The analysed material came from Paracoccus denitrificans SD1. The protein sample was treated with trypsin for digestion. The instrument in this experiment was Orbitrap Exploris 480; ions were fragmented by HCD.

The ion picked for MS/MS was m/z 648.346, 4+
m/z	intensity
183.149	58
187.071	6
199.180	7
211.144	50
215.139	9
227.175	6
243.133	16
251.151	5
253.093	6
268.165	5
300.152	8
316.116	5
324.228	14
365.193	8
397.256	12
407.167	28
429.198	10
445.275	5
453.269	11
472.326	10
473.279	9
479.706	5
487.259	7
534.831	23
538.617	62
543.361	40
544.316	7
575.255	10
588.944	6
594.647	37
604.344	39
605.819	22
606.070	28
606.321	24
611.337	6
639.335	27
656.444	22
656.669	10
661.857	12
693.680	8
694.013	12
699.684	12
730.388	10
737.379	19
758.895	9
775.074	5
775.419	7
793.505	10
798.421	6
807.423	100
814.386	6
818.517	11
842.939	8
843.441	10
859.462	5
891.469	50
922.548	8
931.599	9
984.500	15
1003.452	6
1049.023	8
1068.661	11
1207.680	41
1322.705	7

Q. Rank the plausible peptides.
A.
1. VAPLLEGEPAPGHDPSTEHLAALIR | 99%

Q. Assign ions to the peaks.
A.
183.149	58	PL-CO internal
187.071	6	EG internal
199.180	7	LL-CO internal
211.144	50	PL internal
215.139	9	LE-CO internal
227.175	6	LL internal
243.133	16	LE internal
251.151	5	HL internal
253.093	6	HD internal
268.165	5	b3
300.152	8	none
316.116	5	EGE internal
324.228	14	PLL internal
365.193	8	none
397.256	12	y7^2
407.167	28	PGHD internal
429.198	10	LEGE internal
445.275	5	none
453.269	11	PLLE internal
472.326	10	y4
473.279	9	none
479.706	5	none
487.259	7	y13^3
534.831	23	none
538.617	62	y15^3
543.361	40	y5
544.316	7	none
575.255	10	PAPGHD internal
588.944	6	none
594.647	37	y17^3
604.344	39	y11^2
605.819	22	y23^4
606.070	28	y23^4 M+1
606.321	24	y23^4 M+2
611.337	6	none
639.335	27	PLLEGE internal
656.444	22	y6
656.669	10	y19^3
661.857	12	y12^2
693.680	8	none
694.013	12	none
699.684	12	y20^3
730.388	10	y13^2
737.379	19	y21^3
758.895	9	y14^2
775.074	5	y22^3
775.419	7	none
793.505	10	y7
798.421	6	y15-H2O^2
807.423	100	y15^2
814.386	6	none
818.517	11	none
842.939	8	y16^2
843.441	10	y16^2 M+1
859.462	5	none
891.469	50	y17^2
922.548	8	y8
931.599	9	none
984.500	15	y19^2
1003.452	6	none
1049.023	8	y20^2
1068.661	11	none
1207.680	41	y11
1322.705	7	y12